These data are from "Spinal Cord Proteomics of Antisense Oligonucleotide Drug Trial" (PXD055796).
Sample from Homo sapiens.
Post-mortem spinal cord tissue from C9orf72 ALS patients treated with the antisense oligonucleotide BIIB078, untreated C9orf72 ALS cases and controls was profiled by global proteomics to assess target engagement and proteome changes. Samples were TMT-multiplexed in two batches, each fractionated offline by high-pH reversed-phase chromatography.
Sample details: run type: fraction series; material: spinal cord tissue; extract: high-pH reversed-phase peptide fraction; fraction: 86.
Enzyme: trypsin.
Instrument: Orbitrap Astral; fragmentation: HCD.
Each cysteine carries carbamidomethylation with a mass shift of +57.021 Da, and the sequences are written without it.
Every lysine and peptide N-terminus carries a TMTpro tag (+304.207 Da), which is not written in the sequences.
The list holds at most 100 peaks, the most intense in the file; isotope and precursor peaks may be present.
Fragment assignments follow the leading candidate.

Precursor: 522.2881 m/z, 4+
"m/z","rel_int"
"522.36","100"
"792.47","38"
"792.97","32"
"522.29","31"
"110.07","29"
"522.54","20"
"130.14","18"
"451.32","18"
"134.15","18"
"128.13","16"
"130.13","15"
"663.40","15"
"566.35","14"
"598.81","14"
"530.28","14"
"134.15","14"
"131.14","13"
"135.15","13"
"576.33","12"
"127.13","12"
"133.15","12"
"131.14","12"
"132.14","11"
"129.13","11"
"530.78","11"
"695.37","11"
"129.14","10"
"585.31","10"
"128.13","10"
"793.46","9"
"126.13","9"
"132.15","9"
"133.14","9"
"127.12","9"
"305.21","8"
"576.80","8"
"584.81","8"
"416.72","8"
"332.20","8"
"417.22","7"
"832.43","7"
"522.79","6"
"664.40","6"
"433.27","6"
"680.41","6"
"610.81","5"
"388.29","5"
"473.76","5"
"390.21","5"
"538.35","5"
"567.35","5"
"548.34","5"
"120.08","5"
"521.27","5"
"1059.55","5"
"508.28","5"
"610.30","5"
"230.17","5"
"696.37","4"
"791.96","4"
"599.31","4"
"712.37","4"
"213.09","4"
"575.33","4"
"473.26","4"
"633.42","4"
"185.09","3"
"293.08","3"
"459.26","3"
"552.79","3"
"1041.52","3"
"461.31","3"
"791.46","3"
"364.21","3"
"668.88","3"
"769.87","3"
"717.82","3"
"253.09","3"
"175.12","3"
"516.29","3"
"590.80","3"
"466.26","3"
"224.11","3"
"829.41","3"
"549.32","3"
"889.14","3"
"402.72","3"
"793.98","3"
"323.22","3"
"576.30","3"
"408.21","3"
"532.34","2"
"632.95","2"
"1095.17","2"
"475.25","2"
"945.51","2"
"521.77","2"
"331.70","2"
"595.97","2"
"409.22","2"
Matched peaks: 451.32 y1 +K; 566.35 y2 +D; 663.40 y3 +P; 332.20 y3²⁺; 433.27 b1 +Q; 695.37 b3 +FD; 832.43 b4 +H; 416.72 b4²⁺; 945.51 b5 +L; 473.26 b5²⁺; 1059.55 b6 +N; 530.28 b6²⁺; 598.81 b7²⁺ +H; 712.37 b9²⁺ +LN; 475.25 b9³⁺; 548.34 y2-H2O; 549.32 y2-NH3; 522.29 precursor⁴⁺; 110.07 H immonium; 120.08 F immonium; 305.21 tag ion; 126.13 tag reporter; 127.12 tag reporter; 127.13 tag reporter; 128.13 tag reporter; 128.13 tag reporter; 129.13 tag reporter; 129.14 tag reporter; 130.13 tag reporter; 130.14 tag reporter; 131.14 tag reporter; 131.14 tag reporter; 132.14 tag reporter; 132.15 tag reporter; 133.14 tag reporter; 133.15 tag reporter; 134.15 tag reporter; 134.15 tag reporter; 135.15 tag reporter; 417.22 b4²⁺ isotope; 522.54 precursor⁴⁺ isotope; 522.79 precursor⁴⁺ 2nd isotope; 530.78 b6²⁺ isotope; 567.35 y2 isotope; 599.31 b7²⁺ isotope; 696.37 b3 isotope
Rank 1: QFDHLNHLNPDK
Match confidence: firm
Calculated monoisotopic mass: 2085.1253 Da
Error: -0.9 ppm
Matched intensity: 57%
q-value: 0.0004
Species: Homo sapiens
Precursor neutral mass: 2085.123 Da
Stretches of unproven order: F2-D3, L8-N9